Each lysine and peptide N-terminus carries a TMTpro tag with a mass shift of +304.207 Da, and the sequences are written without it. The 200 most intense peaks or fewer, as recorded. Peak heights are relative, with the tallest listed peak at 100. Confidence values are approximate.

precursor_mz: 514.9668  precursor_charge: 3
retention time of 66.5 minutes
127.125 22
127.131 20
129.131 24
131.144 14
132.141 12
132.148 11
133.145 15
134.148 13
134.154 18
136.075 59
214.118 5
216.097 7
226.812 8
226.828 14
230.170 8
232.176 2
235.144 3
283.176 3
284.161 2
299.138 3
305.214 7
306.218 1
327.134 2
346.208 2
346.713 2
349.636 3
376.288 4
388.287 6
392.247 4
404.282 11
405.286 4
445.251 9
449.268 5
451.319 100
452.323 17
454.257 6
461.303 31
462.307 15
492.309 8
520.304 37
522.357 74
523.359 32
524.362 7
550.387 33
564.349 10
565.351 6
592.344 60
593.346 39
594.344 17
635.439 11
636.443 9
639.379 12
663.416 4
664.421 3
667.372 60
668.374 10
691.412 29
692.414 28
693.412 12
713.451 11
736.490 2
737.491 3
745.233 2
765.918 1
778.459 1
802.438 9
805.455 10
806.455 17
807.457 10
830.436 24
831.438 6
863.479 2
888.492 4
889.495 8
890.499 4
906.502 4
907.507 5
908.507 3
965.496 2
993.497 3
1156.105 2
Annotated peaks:
451.319 → y1
550.387 → y2
713.451 → y3
392.247 → b1
449.268 → b2
520.304 → b3
667.372 → b4
830.436 → b5
993.497 → b6
492.309 → a3
639.379 → a4
802.438 → a5
299.138 → YY-CO internal
327.134 → YY internal
136.075 → immonium Y
305.214 → whole tag
127.125 → reporter ion
127.131 → reporter ion
129.131 → reporter ion
131.144 → reporter ion
132.141 → reporter ion
132.148 → reporter ion
133.145 → reporter ion
134.148 → reporter ion
134.154 → reporter ion
306.218 → whole tag isotope
452.323 → y1 isotope
668.374 → b4 isotope
831.438 → b5 isotope
Suggested sequence: SGAFYYVK (confidence 99%)
Monoisotopic mass: 1541.8739 Da; Bonds covered: 7 of 7; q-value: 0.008; Source protein: Protein-glutamate methylesterase/protein-glutamine glutaminase (cheB, P62635); Position in protein: 246-253; Protein's organism: Bdellovibrio bacteriovorus
Likely co-fragmented peptide: VGMVNTLAK [z=3] - b2 461.303, y2 522.357, b3 592.344, y3 635.439, b4 691.412, y4 736.490, b5 805.455, b6 906.502

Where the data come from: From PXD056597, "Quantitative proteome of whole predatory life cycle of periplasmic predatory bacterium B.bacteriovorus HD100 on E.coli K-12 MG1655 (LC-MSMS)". Sample species: Bdellovibrio bacteriovorus HD100. Sample conditions: strain: HD100 and K-12 MG1655; material: cell pellet; genotype: wild type; medium: Ca/HEPES buffer. The digest was prepared with trypsin. Instrument | Orbitrap Fusion Lumos.